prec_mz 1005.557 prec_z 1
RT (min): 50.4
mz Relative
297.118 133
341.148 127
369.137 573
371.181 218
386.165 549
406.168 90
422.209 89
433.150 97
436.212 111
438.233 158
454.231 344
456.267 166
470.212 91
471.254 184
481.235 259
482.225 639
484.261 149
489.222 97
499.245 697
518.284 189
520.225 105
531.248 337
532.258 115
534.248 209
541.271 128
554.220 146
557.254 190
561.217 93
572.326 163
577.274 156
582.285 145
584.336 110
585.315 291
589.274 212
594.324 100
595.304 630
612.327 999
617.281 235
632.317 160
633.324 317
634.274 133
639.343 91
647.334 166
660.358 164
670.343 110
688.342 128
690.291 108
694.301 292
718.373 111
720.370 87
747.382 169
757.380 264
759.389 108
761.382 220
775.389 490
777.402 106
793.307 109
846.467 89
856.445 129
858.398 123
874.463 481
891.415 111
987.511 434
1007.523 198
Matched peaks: b(4) 386.165; b(5) +I 499.245; b(6) +I 612.327; b(7) +Y 775.389; b(8) +V 874.463; b(4)-NH3 369.137; b(5)-H2O 481.235; b(6)-NH3 595.304; b(7)-H2O 757.380; b(8)-H2O 856.445; a(5) 471.254; a(6) 584.336; a(8) 846.467
Best candidate: QEGAIIYVI
How sure: near certain, 99%
Formula: C47H76N10O14
Calculated monoisotopic mass: 1004.5542 Da
Matched intensity: 38%
Backbone bonds with an ion: 5 of 8
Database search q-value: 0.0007
Taxon: Homo sapiens
Observed mass: 1004.550 Da

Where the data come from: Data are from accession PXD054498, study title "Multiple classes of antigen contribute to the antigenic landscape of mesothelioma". Sample from Homo sapiens. Sample details: material: pleural effusion cells; clinical group: epithelioid malignant pleural mesothelioma; extract: HLA class I peptides (W6/32 immunoprecipitation). No enzymatic digestion preceded the measurement of these peptides. MS used: Bruker Daltonics timsTOF series.